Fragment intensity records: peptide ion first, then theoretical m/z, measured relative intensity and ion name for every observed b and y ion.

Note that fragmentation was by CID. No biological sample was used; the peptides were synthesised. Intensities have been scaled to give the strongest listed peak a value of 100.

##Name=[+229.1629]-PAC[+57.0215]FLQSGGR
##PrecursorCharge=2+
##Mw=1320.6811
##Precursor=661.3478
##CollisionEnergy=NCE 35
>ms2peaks
705.359 | 100 <b4>
818.443 | 100 <b5>
946.502 | 100 <b6>
924.436 | 67 <y8>
376.194 | 50 <y4>
558.291 | 50 <b3>
617.337 | 50 <y6>
764.405 | 50 <y7>
1147.577 | 50 <b9>
398.260 | 33 <b2>
995.473 | 33 <y9>
1033.534 | 33 <b7>
504.252 | 17 <y5>
1090.555 | 17 <b8>

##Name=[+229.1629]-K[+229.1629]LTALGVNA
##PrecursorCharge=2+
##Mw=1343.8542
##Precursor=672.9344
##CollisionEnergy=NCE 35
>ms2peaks
628.411 | 100 <b8 2+>
571.389 | 82 <b7 2+>
521.855 | 68 <b6 2+>
493.344 | 17 <b5 2+>
436.802 | 14 <b4 2+>
872.597 | 6 <b4>
985.681 | 6 <b5>
1042.703 | 6 <b6>
1141.771 | 6 <b7>
587.428 | 5 <b1>
801.560 | 4 <b3>
473.272 | 2 <y5>
544.309 | 2 <y6>
645.357 | 2 <y7>
700.512 | 2 <b2>

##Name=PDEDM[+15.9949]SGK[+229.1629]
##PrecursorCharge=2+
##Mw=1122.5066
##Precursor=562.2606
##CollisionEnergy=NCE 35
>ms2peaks
520.329 | 100 <y3>
667.365 | 80 <y4>
457.157 | 79 <b4>
433.297 | 78 <y2>
782.392 | 42 <y5>
376.276 | 28 <y1>
342.130 | 25 <b3>
911.434 | 24 <y6>
604.192 | 20 <b5>
213.087 | 17 <b2>
513.734 | 12 <y7 2+>
1026.461 | 10 <y7>
691.224 | 8 <b6>
334.186 | 4 <y4 2+>
391.699 | 4 <y5 2+>
456.221 | 4 <y6 2+>
748.245 | 2 <b7>

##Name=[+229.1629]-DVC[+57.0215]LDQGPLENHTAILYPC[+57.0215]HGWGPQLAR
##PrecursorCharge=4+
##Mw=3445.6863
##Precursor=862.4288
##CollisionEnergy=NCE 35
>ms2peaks
884.474 | 100 <y8>
1085.046 | 98 <b17 2+>
832.407 | 73 <b5>
1003.514 | 62 <b16 2+>
641.373 | 60 <y6>
1278.616 | 57 <y11>
946.972 | 56 <b15 2+>
639.812 | 45 <y11 2+>
874.088 | 44 <b21 3+>
1017.487 | 39 <b7>
827.452 | 37 <y7>
1021.533 | 37 <y9>
960.466 | 31 <b6>
1046.021 | 30 <y18 2+>
890.430 | 28 <b14 2+>
1215.610 | 25 <y21 2+>
511.270 | 24 <y9 2+>
936.114 | 22 <b22 3+>
834.427 | 19 <y14 2+>
920.470 | 19 <y16 2+>
1244.121 | 19 <y22 2+>
584.352 | 18 <y5>
1213.588 | 18 <b19 2+>
604.296 | 16 <b3>
955.121 | 16 <b23 3+>
804.388 | 15 <b12 2+>
810.743 | 15 <y21 3+>
1110.542 | 15 <y19 2+>
717.380 | 14 <b4>
1356.667 | 14 <b10>
721.343 | 13 <y12 2+>
829.750 | 11 <y22 3+>
1091.532 | 10 <b27 3+>
1181.563 | 10 <y10>
1441.679 | 9 <y12>
872.436 | 8 <y23 3+>
1227.624 | 8 <b9>
1470.710 | 8 <b11>
345.197 | 7 <b1>
444.266 | 7 <b2>
778.392 | 7 <y20 3+>
869.946 | 7 <y15 2+>
1067.853 | 6 <b26 3+>
591.285 | 5 <y10 2+>
697.683 | 5 <y18 3+>
777.885 | 5 <y13 2+>
1030.158 | 5 <b25 3+>
659.669 | 4 <y17 3+>
910.778 | 4 <y24 3+>
987.472 | 4 <b24 3+>
1001.817 | 4 <y26 3+>
1034.839 | 4 <y27 3+>
1554.763 | 4 <y13>
359.240 | 3 <y3>
1167.084 | 3 <y20 2+>
1282.117 | 3 <b20 2+>
1365.664 | 3 <y24 2+>
740.697 | 2 <y19 3+>
292.679 | 1 <y5 2+>
487.299 | 1 <y4>
518.926 | 1 <y13 3+>
1114.540 | 1 <b8>
1133.572 | 1 <b18 2+>
1310.628 | 1 <b21 2+>
1667.848 | 1 <y14>

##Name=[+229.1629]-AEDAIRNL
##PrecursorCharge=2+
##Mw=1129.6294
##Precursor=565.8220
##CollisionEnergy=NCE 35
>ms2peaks
545.277 | 100 <b3>
586.367 | 90 <y5>
500.275 | 54 <b7 2+>
443.253 | 38 <b6 2+>
729.398 | 23 <b5>
616.314 | 20 <b4>
701.394 | 13 <y6>
430.250 | 12 <b2>
830.437 | 7 <y7>
301.207 | 4 <b1>
402.246 | 4 <y3>
515.330 | 3 <y4>

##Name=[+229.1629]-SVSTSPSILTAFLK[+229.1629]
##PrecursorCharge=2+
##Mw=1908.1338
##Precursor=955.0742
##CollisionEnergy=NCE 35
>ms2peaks
1218.766 | 100 <y9>
691.382 | 56 <b5>
921.597 | 41 <y6>
1305.798 | 34 <y10>
1493.878 | 34 <y12>
636.428 | 33 <y3>
808.513 | 31 <y5>
604.350 | 26 <b4>
376.276 | 24 <y1>
1533.873 | 23 <b13>
489.360 | 22 <y2>
707.465 | 22 <y4>
988.551 | 21 <b8>
1101.635 | 21 <b9>
503.303 | 20 <b3>
416.271 | 18 <b2>
1420.788 | 18 <b12>
1406.846 | 17 <y11>
875.467 | 14 <b7>
1202.683 | 14 <b10>
317.202 | 13 <b1>
1273.720 | 12 <b11>
1592.946 | 11 <y13>
1034.681 | 6 <y7>
1121.713 | 6 <y8>

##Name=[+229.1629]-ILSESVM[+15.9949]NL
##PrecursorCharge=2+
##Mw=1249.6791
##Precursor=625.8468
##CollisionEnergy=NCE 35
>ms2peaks
858.513 | 100 <b6>
393.180 | 57 <y3>
1005.549 | 48 <b7>
456.338 | 27 <b2>
672.413 | 27 <b4>
343.254 | 20 <b1>
579.281 | 18 <y5>
246.145 | 14 <y2>
543.370 | 14 <b3>
759.445 | 11 <b5>
492.249 | 9 <y4>
795.355 | 9 <y7>
708.323 | 5 <y6>
1119.592 | 5 <b8>
908.439 | 2 <y8>

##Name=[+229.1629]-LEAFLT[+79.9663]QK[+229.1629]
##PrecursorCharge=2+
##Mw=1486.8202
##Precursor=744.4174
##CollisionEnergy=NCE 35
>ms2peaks
376.276 | 100 <y1>
504.334 | 92 <y2>
472.297 | 28 <b2>
690.402 | 24 <b4>
803.486 | 24 <b5>
543.334 | 22 <b3>
1016.538 | 16 <y6>
343.254 | 15 <b1>
685.348 | 11 <y3>
473.254 | 8 <y5 2+>
798.432 | 6 <y4>
945.501 | 6 <y5>
1145.581 | 4 <y7>
1112.559 | 3 <b7>
573.294 | 2 <y7 2+>

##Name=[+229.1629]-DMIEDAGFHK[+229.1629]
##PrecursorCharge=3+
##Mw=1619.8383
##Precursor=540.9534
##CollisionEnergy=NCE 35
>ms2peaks
394.734 | 100 <y5 2+>
833.391 | 71 <b5>
376.276 | 46 <y1>
513.335 | 37 <y2>
257.171 | 36 <y2 2+>
961.450 | 16 <b7>
359.216 | 14 <y4 2+>
623.292 | 14 <b9 2+>
330.705 | 10 <y3 2+>
1108.518 | 10 <b8>
589.322 | 9 <b3>
718.364 | 9 <b4>
476.238 | 6 <b2>
638.831 | 5 <y9 2+>
717.424 | 5 <y4>
904.428 | 5 <b6>
660.403 | 4 <y3>
345.197 | 3 <b1>
516.769 | 3 <y7 2+>
788.462 | 1 <y5>

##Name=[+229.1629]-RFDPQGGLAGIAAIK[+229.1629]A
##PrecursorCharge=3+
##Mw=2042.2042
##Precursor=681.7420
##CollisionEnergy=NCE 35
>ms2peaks
706.896 | 100 <b12 2+>
324.687 | 90 <b3 2+>
702.471 | 88 <y5>
648.367 | 81 <b3>
742.415 | 79 <b13 2+>
614.835 | 74 <b10 2+>
631.434 | 63 <y4>
586.325 | 58 <b9 2+>
550.806 | 42 <b8 2+>
560.397 | 42 <y3>
872.577 | 40 <y7>
447.313 | 38 <y2>
798.957 | 36 <b14 2+>
671.377 | 32 <b11 2+>
943.614 | 31 <y8>
1395.852 | 29 <y13>
698.430 | 21 <y13 2+>
873.478 | 13 <b5>
815.555 | 12 <y6>
494.264 | 11 <b7 2+>
1228.664 | 8 <b10>
1171.642 | 6 <b9>
386.271 | 5 <b1>
437.243 | 4 <b5 2+>
1100.605 | 4 <b8>
1170.741 | 4 <y11>
585.874 | 3 <y11 2+>
649.903 | 3 <y12 2+>
987.521 | 3 <b7>
436.792 | 2 <y7 2+>
465.753 | 2 <b6 2+>
533.340 | 2 <b2>
1341.748 | 2 <b11>
472.311 | 1 <y8 2+>
930.500 | 1 <b6>
1056.698 | 1 <y9>
1113.719 | 1 <y10>

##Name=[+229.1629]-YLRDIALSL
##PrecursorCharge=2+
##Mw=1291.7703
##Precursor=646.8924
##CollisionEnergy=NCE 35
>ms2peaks
581.345 | 100 <b8 2+>
537.829 | 81 <b7 2+>
389.226 | 77 <b4 2+>
481.287 | 40 <b6 2+>
1074.651 | 23 <b7>
961.567 | 22 <b6>
631.366 | 17 <y6>
777.446 | 17 <b4>
890.530 | 17 <b5>
900.551 | 14 <y8>
445.768 | 12 <b5 2+>
516.339 | 12 <y5>
506.318 | 10 <b2>
393.234 | 9 <b1>
219.134 | 8 <y2>
332.218 | 8 <y3>
787.467 | 6 <y7>
1161.683 | 5 <b8>
662.419 | 3 <b3>
403.255 | 2 <y4>
450.779 | 2 <y8 2+>

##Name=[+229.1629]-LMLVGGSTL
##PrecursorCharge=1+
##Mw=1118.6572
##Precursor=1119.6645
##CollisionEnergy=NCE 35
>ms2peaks
587.379 | 100 <b3>
686.447 | 90 <b4>
474.295 | 73 <b2>
887.522 | 40 <b7>
743.469 | 35 <b5>
800.490 | 28 <b6>
343.254 | 25 <b1>
988.570 | 18 <b8>
777.417 | 3 <y8>
533.293 | 2 <y6>
646.377 | 2 <y7>

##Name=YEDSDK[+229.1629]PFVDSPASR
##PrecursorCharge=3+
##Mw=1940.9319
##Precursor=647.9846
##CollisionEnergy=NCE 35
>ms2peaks
488.248 | 100 <y9 2+>
975.489 | 56 <y9>
632.300 | 55 <y6>
967.457 | 50 <b6>
825.420 | 37 <y13 2+>
484.232 | 36 <b6 2+>
731.368 | 26 <y7>
606.293 | 25 <b8 2+>
517.273 | 22 <y5>
666.877 | 21 <y10 2+>
884.417 | 16 <b14 2+>
532.759 | 14 <b7 2+>
713.340 | 13 <b10 2+>
724.391 | 13 <y11 2+>
878.437 | 12 <y8>
430.241 | 11 <y4>
610.199 | 11 <b5>
767.907 | 11 <y12 2+>
840.901 | 10 <b13 2+>
293.113 | 7 <b2>
655.827 | 7 <b9 2+>
756.856 | 7 <b11 2+>
408.140 | 6 <b3>
889.942 | 5 <y14 2+>
805.383 | 4 <b12 2+>
495.172 | 3 <b4>
262.151 | 2 <y2>
333.188 | 1 <y3>
366.188 | 1 <y7 2+>
439.722 | 1 <y8 2+>
1064.510 | 1 <b7>